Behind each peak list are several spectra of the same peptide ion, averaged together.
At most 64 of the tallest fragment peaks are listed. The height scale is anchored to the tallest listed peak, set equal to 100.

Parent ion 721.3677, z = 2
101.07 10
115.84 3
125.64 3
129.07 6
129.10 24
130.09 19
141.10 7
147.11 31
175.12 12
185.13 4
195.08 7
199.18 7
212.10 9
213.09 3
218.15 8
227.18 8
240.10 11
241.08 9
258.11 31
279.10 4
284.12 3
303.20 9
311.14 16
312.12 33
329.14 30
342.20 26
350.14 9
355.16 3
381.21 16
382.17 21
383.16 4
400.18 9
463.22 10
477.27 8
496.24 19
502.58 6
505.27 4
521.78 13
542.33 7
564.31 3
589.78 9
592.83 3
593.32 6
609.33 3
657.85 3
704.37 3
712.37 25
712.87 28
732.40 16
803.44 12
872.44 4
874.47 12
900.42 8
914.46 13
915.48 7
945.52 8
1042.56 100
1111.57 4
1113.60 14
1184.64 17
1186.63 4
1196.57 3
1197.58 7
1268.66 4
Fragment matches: 147.11: y_1 +K, 477.27: y_5, 564.31: y_6 +S, 732.40: y_8 +PA, 803.44: y_9 +A, 874.47: y_10 +A, 945.52: y_11 +A, 1042.56: y_12 +P, 521.78: y_12(2+), 1113.60: y_13 +A, 1184.64: y_14 +A, 592.83: y_14(2+), 258.11: b_2 +QE, 329.14: b_3 +A, 400.18: b_4 +A, 129.10: y_1-18, 130.09: y_1-17, 240.10: b_2-18, 241.08: b_2-17, 311.14: b_3-18, 312.12: b_3-17, 382.17: b_4-18, 383.16: b_4-17, 101.07: a_1, 712.37: parent-18(2+), 712.87: parent-17(2+), 129.07: int(AG)
Hits:
1. QEAAPAAAPASAAGV[+31.9898]K, very strong
Elemental formula: C60H100N18O23
Theoretical neutral mass: 1440.7209 Da
Matched intensity: 66%

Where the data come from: The origin of the sample is Escherichia coli. Fragment ions were generated by HCD.